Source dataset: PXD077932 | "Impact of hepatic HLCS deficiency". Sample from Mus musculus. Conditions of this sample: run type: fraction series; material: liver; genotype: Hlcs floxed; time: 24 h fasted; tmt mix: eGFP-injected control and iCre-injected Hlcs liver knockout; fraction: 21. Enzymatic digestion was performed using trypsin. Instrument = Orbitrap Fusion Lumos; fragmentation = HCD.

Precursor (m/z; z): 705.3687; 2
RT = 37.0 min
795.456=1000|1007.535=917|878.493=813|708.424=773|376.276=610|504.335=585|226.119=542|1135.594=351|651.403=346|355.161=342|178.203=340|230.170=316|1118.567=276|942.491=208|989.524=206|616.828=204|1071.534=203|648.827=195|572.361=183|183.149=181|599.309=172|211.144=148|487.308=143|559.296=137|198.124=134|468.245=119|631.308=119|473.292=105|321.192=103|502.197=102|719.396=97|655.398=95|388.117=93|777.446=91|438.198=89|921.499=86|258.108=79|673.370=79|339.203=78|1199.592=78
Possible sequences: {"LPQEM[Oxidation]SGFQK[TMT6plex]": "secure, 99%"}
Intensity explained: 81%; Cleavages seen: 9 of 9; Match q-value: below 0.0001; Source protein: Complement component receptor 1-like protein (Cr1l, Q64735); Protein positions: 344-353; Precursor neutral mass: 1408.723 Da; Order not shown by the fragments: none
Marked peaks:
795.456=1000 = y_5|1007.535=917 = y_7-64|878.493=813 = y_6-64|708.424=773 = y_4|376.276=610 = y_1|504.335=585 = y_2|226.119=542 = int(PQ)|1135.594=351 = y_8-64|651.403=346 = y_3|355.161=342 = int(PQE)|178.203=340 = ?|230.170=316 = whole tag|1118.567=276 = ?|942.491=208 = y_6|989.524=206 = ?|616.828=204 = y_9-64^2+|1071.534=203 = y_7|648.827=195 = y_9^2+|572.361=183 = ?|183.149=181 = a_2|599.309=172 = ?|211.144=148 = b_2|487.308=143 = y_2-17|559.296=137 = ?|198.124=134 = int(PQ-28)|468.245=119 = b_4|631.308=119 = ?|473.292=105 = ?|321.192=103 = b_3-18|502.197=102 = int(PQEM[Oxidation])|719.396=97 = ?|655.398=95 = ?|388.117=93 = ?|777.446=91 = y_5-18|438.198=89 = ?|921.499=86 = ?|258.108=79 = int(QE)|673.370=79 = prec-64^2+|339.203=78 = b_3|1199.592=78 = y_8